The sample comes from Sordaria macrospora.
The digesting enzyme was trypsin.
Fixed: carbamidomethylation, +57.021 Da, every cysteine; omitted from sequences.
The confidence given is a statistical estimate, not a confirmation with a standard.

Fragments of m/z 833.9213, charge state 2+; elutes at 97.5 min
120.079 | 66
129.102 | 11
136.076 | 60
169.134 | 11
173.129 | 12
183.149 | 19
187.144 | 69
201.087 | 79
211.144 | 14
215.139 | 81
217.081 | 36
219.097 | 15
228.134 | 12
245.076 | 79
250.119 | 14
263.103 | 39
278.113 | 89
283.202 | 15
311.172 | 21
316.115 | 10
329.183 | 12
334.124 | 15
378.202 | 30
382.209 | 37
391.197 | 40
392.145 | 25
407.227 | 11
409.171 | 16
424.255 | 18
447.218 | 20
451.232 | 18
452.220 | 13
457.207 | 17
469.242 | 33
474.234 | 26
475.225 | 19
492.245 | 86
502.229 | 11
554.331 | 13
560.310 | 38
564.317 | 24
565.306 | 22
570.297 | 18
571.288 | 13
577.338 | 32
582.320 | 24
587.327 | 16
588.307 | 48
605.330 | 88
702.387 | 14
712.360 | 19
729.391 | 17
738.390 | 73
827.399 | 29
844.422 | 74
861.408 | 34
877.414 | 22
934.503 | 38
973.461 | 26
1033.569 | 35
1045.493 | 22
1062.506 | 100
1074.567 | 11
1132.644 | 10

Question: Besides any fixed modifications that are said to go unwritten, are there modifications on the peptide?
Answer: None.

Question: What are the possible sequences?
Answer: {"TLYNIPIGNSLFDEA": "99%"}

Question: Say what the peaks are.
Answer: y(2) 219.097, y(3) 334.124, y(10) 1062.506, b(2) 215.139, b(3) 378.202, b(4) 492.245, b(5) 605.330, b(6) 702.387, y(2)-H2O 201.087, y(3)-H2O 316.115, b(4)-H2O 474.234, b(5)-NH3 588.307, a(2) 187.144, a(5) 577.338, internal-IP-CO 183.149, internal-IP 211.144, internal-DE-CO 217.081, internal-NI 228.134, internal-DE 245.076, internal-YN-CO 250.119, internal-FD 263.103, internal-YN 278.113, internal-PIGN 382.209, internal-LYN 391.197, internal-FDE 392.145, internal-PIGNS 469.242, internal-PIGNSL 582.320, imm F 120.079, imm Y 136.076

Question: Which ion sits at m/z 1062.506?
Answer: The peak at m/z 1062.506 is the ion y(10), which here means the last 10 residues (PIGNSLFDEA), charge 1+.

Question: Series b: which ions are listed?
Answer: b2, b3, b4, b5 and b6.